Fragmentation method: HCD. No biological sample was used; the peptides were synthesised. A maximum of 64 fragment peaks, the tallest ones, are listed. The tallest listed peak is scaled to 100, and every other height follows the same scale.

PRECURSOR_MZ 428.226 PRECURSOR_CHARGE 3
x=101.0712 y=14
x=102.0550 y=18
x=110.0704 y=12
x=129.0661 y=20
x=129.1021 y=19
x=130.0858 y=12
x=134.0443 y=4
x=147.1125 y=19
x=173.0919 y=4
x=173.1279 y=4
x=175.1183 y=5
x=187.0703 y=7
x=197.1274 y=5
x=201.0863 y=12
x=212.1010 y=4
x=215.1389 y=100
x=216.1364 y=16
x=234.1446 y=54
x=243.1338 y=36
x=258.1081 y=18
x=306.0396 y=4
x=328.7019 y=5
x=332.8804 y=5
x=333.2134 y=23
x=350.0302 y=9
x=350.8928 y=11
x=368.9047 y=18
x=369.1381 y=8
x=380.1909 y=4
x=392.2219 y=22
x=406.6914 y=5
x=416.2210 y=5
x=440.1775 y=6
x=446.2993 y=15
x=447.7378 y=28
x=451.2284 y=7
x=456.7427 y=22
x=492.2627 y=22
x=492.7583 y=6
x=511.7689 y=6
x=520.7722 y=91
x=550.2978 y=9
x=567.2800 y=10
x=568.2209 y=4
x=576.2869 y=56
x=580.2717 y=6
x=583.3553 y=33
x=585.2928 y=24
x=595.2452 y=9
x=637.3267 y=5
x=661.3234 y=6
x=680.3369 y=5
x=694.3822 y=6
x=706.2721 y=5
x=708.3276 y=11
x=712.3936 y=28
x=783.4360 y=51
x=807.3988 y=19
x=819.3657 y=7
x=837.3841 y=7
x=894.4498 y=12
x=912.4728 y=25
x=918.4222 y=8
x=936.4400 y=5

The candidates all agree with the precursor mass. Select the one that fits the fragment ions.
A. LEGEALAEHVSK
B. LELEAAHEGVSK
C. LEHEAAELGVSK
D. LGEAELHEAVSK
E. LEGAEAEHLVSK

E, namely LEGAEAEHLVSK.

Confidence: very strong, 99%
Annotation:
m/z 101.0712: internal GA-CO
m/z 102.0550: immonium E
m/z 110.0704: immonium H
m/z 129.0661: internal GA
m/z 129.1021: y1-H2O
m/z 130.0858: y1-NH3
m/z 147.1125: y1
m/z 173.0919: internal AE-CO
m/z 187.0703: internal EG
m/z 201.0863: internal AE
m/z 215.1389: a2
m/z 216.1364: y2-H2O
m/z 234.1446: y2
m/z 243.1338: b2
m/z 258.1081: internal EGA
m/z 333.2134: y3
m/z 380.1909: internal EHL
m/z 392.2219: y7 2+
m/z 446.2993: y4
m/z 447.7378: y8-H2O 2+
m/z 451.2284: internal AEHL
m/z 456.7427: y8 2+
m/z 492.2627: y9 2+
m/z 511.7689: y10-H2O 2+
m/z 520.7722: y10 2+
m/z 576.2869: y11-H2O 2+
m/z 583.3553: y5
m/z 585.2928: y11 2+
m/z 694.3822: y6-H2O
m/z 712.3936: y6
m/z 783.4360: y7
m/z 819.3657: b8-H2O
m/z 912.4728: y8